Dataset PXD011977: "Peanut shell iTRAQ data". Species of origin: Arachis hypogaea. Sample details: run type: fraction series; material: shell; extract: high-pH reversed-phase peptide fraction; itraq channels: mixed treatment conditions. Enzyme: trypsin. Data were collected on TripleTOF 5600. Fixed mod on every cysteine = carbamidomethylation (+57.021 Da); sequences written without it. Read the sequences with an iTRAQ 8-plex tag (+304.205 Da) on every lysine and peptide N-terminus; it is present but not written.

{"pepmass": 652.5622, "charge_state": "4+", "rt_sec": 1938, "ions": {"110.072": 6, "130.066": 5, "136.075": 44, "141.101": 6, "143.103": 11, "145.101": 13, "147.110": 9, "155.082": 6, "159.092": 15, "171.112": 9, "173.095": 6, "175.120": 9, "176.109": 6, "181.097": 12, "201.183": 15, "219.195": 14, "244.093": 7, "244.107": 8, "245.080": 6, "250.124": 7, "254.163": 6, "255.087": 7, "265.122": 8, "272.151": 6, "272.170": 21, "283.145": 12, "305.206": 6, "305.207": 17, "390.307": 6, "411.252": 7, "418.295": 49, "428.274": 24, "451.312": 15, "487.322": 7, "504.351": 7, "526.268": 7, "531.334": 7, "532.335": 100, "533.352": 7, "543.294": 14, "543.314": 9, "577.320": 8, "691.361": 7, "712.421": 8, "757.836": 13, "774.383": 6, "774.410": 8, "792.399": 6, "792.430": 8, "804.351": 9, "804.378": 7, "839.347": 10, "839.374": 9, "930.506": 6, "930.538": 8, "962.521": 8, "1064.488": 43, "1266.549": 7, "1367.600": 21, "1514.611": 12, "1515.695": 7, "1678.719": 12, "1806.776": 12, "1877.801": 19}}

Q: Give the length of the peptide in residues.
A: Residues: 19.

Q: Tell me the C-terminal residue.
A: Arginine, i.e. R.

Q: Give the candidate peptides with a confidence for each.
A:
  LNPTAEYFTSDGWYDDRPR 99%

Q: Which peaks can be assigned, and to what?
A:
- immonium Y, 136.075
- immonium W, 159.092
- y_1+, 175.120
- internal-GW, 244.107
- y_2-H2O+, 254.163
- y_4++, 272.151
- y_2+, 272.170
- a_1+, 390.307
- y_3-NH3+, 411.252
- b_1+, 418.295
- y_3+, 428.274
- a_2+, 504.351
- y_4-NH3+, 526.268
- b_2+, 532.335
- y_4+, 543.294
- b_4-H2O+, 712.421
- y_12++, 757.836
- y_6-NH3+, 804.351
- y_13++, 839.374
- b_6+, 930.506
- y_8+, 1064.488
- y_10+, 1266.549
- y_11+, 1367.600
- y_14+, 1806.776
- y_15+, 1877.801

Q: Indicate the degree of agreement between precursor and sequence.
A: Calculated m/z: 652.5659; error: -5.6 ppm.

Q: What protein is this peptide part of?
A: 1,4-alpha-glucan-branching enzyme 1, chloroplastic/amyloplastic (Ahy_B06g083189, A0A444YPD7), residues 811 to 829.